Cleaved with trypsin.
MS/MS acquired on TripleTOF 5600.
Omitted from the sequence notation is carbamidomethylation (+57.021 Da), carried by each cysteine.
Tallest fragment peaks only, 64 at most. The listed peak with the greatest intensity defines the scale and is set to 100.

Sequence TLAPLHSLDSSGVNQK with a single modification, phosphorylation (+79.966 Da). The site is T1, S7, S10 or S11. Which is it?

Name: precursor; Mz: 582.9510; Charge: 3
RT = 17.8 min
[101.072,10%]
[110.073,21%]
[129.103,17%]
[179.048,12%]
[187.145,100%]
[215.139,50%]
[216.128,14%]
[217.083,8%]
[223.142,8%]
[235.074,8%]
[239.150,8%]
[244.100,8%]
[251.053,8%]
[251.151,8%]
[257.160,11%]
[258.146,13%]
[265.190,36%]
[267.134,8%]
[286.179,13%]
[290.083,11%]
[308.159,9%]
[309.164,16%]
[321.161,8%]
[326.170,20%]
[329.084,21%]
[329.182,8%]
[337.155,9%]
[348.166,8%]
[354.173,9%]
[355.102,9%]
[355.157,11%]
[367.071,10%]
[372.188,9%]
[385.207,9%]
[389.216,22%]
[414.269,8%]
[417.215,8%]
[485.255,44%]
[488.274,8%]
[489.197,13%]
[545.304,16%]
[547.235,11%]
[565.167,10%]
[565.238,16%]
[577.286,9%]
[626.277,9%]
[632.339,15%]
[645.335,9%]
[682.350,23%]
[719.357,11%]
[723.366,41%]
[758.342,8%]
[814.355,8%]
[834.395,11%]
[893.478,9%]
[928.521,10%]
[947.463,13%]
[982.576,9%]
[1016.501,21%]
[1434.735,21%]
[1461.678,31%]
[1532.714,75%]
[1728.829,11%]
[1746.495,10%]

The site turns out to be S7: TLAPLHS[+79.9663]LDSSGVNQK. Supporting ion data: y7 at 719.357, y8 at 834.395 and y9 at 947.463. Fit: S7, not S10. The site that agrees with y6 at 632.339, y7 at 719.357 and y9 at 947.463 is S7 and not S11. There is a fit between b2 at 215.139, y13 at 1461.678 and y14 at 1532.714 and S7, and none between b2 at 215.139, y13 at 1461.678 and y14 at 1532.714 and T1.

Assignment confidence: near certain
Peak annotations: 101.072 (immonium Q), 110.073 (immonium H), 129.103 (y1-18), 187.145 (a2), 215.139 (b2), 251.151 (LH internal), 257.160 (y2-18), 258.146 (y2-17), 286.179 (b3), 308.159 (y6-17^2+), 372.188 (y3-17), 389.216 (y3), 488.274 (y4), 545.304 (y5), 577.286 (precursor-17^3+), 626.277 (y11^2+), 632.339 (y6), 682.350 (y13-98^2+), 719.357 (y7), 758.342 (y14-17^2+), 834.395 (y8), 947.463 (y9), 1016.501 (y10-98), 1434.735 (y14-98), 1461.678 (y13), 1532.714 (y14)